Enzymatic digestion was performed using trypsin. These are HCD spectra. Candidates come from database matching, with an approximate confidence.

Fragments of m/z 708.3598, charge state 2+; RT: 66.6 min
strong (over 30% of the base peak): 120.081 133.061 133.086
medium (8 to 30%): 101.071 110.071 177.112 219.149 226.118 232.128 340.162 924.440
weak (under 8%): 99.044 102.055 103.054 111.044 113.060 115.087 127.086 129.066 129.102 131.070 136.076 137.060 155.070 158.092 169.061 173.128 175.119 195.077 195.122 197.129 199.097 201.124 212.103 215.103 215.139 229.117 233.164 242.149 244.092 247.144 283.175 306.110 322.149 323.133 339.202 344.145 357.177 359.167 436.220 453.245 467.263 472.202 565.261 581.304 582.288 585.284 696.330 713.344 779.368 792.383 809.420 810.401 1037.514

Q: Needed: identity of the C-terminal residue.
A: N (asparagine).

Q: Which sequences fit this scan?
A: NPQLQDLDIFVN
Est. probability: 0.99

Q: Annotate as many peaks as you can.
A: 101.071: Imm-Q; 120.081: Imm-F; 133.061: y1; 195.077: b2-NH3; 201.124: internal DL-CO; 212.103: b2; 215.103: y2-NH3; 219.149: internal FV-CO; 226.118: internal PQ; 229.117: internal DL; 232.128: y2; 242.149: internal QL; 244.092: internal QD; 247.144: internal FV; 322.149: b3-H2O; 323.133: b3-NH3; 339.202: internal PQL; 340.162: b3; 344.145: internal DLD; 357.177: internal LQD; 436.220: b4-NH3; 453.245: b4; 467.263: internal PQLQ; 472.202: internal QDLD; 581.304: b5; 582.288: internal PQLQD; 696.330: b6; 792.383: b7-NH3; 809.420: b7; 924.440: b8

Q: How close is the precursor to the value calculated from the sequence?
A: Error in ppm: -3.0 (calculated m/z 708.3619).

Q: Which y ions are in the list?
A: y1 and y2.

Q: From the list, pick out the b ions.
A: b2, b3, b4, b5, b6, b7 and b8.

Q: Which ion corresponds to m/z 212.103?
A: m/z 212.103 is due to b2, that is, the first 2 residues (NP), charge 1+.